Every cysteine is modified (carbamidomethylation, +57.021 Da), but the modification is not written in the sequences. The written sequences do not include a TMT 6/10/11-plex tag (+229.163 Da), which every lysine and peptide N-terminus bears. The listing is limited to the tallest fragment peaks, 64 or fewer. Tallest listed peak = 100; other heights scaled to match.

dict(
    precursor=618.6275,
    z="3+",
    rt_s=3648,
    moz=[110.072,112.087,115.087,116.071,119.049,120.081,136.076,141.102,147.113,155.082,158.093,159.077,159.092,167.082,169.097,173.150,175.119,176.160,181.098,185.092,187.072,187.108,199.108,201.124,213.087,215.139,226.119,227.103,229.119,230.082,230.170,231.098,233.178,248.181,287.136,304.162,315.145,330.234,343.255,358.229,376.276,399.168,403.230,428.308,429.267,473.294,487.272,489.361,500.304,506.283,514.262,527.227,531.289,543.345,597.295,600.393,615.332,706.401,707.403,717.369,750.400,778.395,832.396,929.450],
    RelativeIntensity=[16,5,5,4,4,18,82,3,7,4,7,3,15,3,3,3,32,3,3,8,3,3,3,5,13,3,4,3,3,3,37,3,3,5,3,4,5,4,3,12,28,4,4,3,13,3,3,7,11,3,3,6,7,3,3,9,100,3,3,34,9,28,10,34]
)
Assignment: QAADYM(ox)PDWQVER (99%)
Precursor mass error: -0.5 ppm
Explained intensity: 75%
Cleavages seen: 12 of 12
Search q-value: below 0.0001
Matched peaks: R-NH3 immonium = 112.087; Y immonium = 136.076; y1-NH3 = 158.093; internal AD-CO = 159.077; W immonium = 159.092; y1 = 175.119; internal PD-CO = 185.092; internal AD = 187.072; internal VE-CO = 201.124; internal PD = 213.087; internal VE = 229.119; intact tag = 230.170; y2-NH3 = 287.136; y2 = 304.162; internal WQ = 315.145; a1 = 330.234; b1 = 358.229; internal PDW = 399.168; y3 = 403.230; b2 = 429.267; b3 = 500.304; y4-NH3 = 514.262; internal PDWQ = 527.227; y4 = 531.289; precursor-CH4SO+++ = 597.295; b4 = 615.332; y5 = 717.369; a5 = 750.400; b5 = 778.395; y6 = 832.396; y7 = 929.450

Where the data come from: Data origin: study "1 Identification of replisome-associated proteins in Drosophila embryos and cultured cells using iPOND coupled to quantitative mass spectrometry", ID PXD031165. The sample material stems from Drosophila melanogaster. enzyme=trypsin. Peptide fragmentation: HCD.